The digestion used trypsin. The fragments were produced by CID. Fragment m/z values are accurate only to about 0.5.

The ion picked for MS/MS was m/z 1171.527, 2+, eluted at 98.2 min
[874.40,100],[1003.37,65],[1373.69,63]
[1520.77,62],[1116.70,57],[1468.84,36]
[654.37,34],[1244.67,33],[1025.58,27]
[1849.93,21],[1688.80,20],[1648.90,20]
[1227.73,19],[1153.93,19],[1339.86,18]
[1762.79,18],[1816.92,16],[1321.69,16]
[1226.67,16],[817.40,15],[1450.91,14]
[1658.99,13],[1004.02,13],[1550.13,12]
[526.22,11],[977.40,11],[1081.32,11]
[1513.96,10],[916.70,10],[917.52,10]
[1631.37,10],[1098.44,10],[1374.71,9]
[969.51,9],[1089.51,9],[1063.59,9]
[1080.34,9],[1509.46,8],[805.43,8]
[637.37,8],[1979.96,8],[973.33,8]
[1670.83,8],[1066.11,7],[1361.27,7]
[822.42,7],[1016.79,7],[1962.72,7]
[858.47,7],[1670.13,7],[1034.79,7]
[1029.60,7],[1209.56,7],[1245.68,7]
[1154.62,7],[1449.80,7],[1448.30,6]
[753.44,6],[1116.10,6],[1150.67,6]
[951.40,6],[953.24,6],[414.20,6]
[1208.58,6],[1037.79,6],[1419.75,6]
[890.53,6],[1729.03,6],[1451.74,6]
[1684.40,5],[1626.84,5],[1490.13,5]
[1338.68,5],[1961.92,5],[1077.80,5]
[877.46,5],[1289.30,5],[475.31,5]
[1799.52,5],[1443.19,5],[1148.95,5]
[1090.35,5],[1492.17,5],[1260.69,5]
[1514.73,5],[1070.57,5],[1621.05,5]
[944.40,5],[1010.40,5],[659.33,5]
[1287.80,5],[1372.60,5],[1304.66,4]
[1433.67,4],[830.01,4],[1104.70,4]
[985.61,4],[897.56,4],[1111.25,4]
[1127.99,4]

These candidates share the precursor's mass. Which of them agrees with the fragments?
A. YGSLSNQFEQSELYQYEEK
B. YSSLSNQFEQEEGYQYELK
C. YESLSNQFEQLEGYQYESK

C, which is YESLSNQFEQLEGYQYESK. How many b and y ions match? 4 for A, 3 for B and 24 for C.

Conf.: confident
What each peak is:
ion	m/z
b4-H2O	475.31
y4	526.22
y5-NH3	637.37
y5	654.37
b7-NH3	805.43
y6	817.40
b7	822.42
y7	874.40
y15-H2O²⁺	916.70
b8-H2O	951.40
b8	969.51
y8-H2O	985.61
y8	1003.37
y17²⁺	1025.58
a9	1070.57
b9-H2O	1080.34
b9	1098.44
y9	1116.70
b10-H2O	1208.58
b10-NH3	1209.56
b10	1226.67
y10-NH3	1227.73
y10	1244.67
y10 13C	1245.68
b11-H2O	1321.69
b11	1339.86
y11	1373.69
y11 13C	1374.71
b12-H2O	1450.91
b12	1468.84
y12	1520.77
y13	1648.90
b14-H2O	1670.83
b14	1688.80
y14	1762.79
b15	1816.92
y15	1849.93
b16-H2O	1961.92
b16	1979.96